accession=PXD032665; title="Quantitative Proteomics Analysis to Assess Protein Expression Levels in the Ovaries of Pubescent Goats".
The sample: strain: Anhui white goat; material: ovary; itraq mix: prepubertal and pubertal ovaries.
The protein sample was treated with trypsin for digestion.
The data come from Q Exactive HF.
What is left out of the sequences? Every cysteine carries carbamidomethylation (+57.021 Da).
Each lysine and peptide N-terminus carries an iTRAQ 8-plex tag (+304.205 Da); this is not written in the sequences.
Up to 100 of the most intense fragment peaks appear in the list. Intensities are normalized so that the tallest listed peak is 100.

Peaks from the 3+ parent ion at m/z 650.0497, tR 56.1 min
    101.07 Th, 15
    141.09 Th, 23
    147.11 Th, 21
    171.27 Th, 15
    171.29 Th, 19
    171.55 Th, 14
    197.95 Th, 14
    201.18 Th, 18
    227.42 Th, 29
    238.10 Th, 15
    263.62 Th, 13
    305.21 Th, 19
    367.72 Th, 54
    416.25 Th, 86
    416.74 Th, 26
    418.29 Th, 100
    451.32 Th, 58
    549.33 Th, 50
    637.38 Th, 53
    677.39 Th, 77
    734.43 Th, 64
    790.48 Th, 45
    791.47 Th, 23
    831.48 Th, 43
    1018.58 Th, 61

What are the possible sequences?
IMQLLDVPPGEK, 0.99

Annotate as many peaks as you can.
immonium Q at 101.07; whole tag at 305.21; y4^2 at 367.72; y5^2 at 416.25; b1 at 418.29; y1 at 451.32; b2 at 549.33; y3 at 637.38; b3 at 677.39; y4 at 734.43; b4 at 790.48; y5 at 831.48; b6 at 1018.58

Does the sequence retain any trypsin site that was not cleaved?
There are none.